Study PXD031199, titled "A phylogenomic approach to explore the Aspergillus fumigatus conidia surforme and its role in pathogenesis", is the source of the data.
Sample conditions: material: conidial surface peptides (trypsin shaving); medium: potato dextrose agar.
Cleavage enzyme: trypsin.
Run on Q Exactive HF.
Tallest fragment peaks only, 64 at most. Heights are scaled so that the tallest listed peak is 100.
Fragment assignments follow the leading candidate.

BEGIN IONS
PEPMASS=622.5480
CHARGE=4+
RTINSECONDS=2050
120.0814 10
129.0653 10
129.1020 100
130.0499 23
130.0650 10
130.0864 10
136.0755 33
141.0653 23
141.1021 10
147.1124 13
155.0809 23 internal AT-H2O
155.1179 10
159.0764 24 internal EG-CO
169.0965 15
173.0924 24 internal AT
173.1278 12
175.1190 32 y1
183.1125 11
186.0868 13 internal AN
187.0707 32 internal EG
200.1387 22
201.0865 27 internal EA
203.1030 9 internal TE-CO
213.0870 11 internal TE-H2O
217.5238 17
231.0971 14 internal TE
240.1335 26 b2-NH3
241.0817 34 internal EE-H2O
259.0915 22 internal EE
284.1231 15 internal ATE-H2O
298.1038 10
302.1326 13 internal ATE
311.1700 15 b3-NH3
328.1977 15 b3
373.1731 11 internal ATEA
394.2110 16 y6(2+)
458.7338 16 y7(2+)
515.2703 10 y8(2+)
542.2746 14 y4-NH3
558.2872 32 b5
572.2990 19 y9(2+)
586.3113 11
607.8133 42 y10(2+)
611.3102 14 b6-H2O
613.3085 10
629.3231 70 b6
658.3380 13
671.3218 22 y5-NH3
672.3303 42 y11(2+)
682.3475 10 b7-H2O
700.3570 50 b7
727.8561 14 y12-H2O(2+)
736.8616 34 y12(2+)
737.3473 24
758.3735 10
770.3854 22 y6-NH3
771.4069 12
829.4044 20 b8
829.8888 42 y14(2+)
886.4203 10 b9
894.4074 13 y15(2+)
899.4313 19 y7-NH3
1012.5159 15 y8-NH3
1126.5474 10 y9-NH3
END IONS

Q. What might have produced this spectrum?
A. KQATEAAEGEEEANLEVENRNR
Posterior probability: 99%

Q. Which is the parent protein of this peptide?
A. 54S ribosomal protein L22, mitochondrial (IFM53868_01559, A0ABQ1A7I4, Aspergillus udagawae), residues 117 to 138 (other genes whose proteins hold it: 5).

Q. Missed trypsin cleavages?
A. 2; cleavage was missed after K1 and R20.

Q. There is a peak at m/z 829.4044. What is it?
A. At m/z 829.4044 the ion is b8, which denotes the first 8 residues (KQATEAAE), charge 1+.